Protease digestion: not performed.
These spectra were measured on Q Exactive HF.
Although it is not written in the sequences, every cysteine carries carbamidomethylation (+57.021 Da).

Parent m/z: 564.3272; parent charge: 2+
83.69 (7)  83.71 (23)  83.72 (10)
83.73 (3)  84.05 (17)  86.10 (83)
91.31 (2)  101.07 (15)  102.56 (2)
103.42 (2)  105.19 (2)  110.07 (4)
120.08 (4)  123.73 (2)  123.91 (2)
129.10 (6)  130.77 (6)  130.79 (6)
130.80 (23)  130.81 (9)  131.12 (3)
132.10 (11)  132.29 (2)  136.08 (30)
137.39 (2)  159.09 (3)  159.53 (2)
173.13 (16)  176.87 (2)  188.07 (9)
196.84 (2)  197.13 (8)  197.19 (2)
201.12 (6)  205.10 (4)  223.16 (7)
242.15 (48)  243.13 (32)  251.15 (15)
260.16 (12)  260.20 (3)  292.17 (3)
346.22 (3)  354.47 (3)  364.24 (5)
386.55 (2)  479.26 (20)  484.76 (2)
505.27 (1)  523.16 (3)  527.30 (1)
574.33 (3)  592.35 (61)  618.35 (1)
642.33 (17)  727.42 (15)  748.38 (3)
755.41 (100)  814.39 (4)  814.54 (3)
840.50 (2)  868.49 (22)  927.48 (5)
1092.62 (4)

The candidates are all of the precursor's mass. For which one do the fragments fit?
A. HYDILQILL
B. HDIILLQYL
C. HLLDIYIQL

HLLDIYIQL, labeled C.

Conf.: firm
Assignments: immonium Q-NH3 (84.05) | immonium L/I (86.10) | immonium Q (101.07) | immonium H (110.07) | y1 (132.10) | immonium Y (136.08) | a2 (223.16) | y2-H2O (242.15) | y2-NH3 (243.13) | b2 (251.15) | y2 (260.16) | b3-H2O (346.22) | b3 (364.24) | b4 (479.26) | LDIY internal (505.27) | b5-H2O (574.33) | b5 (592.35) | a6 (727.42) | b6 (755.41) | a7 (840.50) | b7 (868.49)